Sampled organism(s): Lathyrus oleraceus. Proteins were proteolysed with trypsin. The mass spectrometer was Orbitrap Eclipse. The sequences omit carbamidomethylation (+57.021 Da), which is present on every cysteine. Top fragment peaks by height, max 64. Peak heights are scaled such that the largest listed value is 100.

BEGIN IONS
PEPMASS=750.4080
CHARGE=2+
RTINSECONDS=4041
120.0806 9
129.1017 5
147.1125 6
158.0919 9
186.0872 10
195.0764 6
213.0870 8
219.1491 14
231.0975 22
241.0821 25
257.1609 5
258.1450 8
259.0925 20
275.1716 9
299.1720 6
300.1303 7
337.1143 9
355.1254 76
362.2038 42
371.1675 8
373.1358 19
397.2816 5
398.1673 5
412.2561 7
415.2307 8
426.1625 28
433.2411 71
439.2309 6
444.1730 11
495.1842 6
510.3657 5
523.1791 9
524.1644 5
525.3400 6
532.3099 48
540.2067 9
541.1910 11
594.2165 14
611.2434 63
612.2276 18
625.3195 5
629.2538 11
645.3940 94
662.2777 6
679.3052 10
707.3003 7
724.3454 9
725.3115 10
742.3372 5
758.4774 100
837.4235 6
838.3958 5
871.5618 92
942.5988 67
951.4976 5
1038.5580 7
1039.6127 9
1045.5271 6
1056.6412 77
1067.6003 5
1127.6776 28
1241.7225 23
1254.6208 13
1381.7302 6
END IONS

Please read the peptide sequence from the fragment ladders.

Precursor at m/z 750.4080 and 2+, hence neutral mass 1498.801 Da.

With water plus a proton (19.018) as the starting point, the y ladder from the C-terminus reads:
y1 147.1125: +128.0947 = K
y2 275.1716: +128.0591 = Q
y3 362.2038: +87.0322 = S
y4 433.2411: +71.0373 = A
y5 532.3099: +99.0688 = V
y6 645.3940: +113.0841 = L/I
y7 758.4774: +113.0834 = L/I
y8 871.5618: +113.0844 = L/I
y9 942.5988: +71.0370 = A
y10 1056.6412: +114.0424 = N
y11 1127.6776: +71.0364 = A
y12 1241.7225: +114.0449 = N
Remaining mass between the last y ion and MH+: 258.09 = perhaps E + E

Beginning at a proton (1.007), read the b ions from the N-terminus:
b2 259.0925: +258.0852 = perhaps E + E
b3 373.1358: +114.0433 = N
b4 444.1730: +71.0372 = A
b6 629.2538: +185.0808 = maybe A + N, or G + Q; order not shown
b7 742.3372: +113.0834 = L/I

Putting the steps together: <258.0852>NANALLLVASQK. This is not a full sequence. Each L may be isoleucine.

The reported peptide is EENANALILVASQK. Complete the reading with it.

The gap of 258.0852 is EE, calculated 258.085.
Its calculated mass is 1498.799 Da, and the precursor gives 1498.801.

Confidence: firm
Annotation: 129.1017: y1-H2O+, 147.1125: y1+, 158.0919: internal NA-CO, 186.0872: internal NA, 231.0975: a2+, 241.0821: b2-H2O+, 257.1609: y2-H2O+, 258.1450: y2-NH3+, 259.0925: b2+, 275.1716: y2+, 299.1720: internal NAL, 300.1303: internal NAN, 355.1254: b3-H2O+, 362.2038: y3+, 371.1675: internal NANA, 373.1358: b3+, 397.2816: internal ILVA, 412.2561: internal NALI, 415.2307: y4-H2O+, 426.1625: b4-H2O+, 433.2411: y4+, 444.1730: b4+, 532.3099: y5+, 540.2067: b5-H2O+, 541.1910: b5-NH3+, 611.2434: b6-H2O+, 612.2276: b6-NH3+, 629.2538: b6+, 645.3940: y6+, 725.3115: b7-NH3+, 742.3372: b7+, 758.4774: y7+, 838.3958: b8-NH3+, 871.5618: y8+, 942.5988: y9+, 1039.6127: y10-NH3+, 1056.6412: y10+, 1127.6776: y11+, 1241.7225: y12+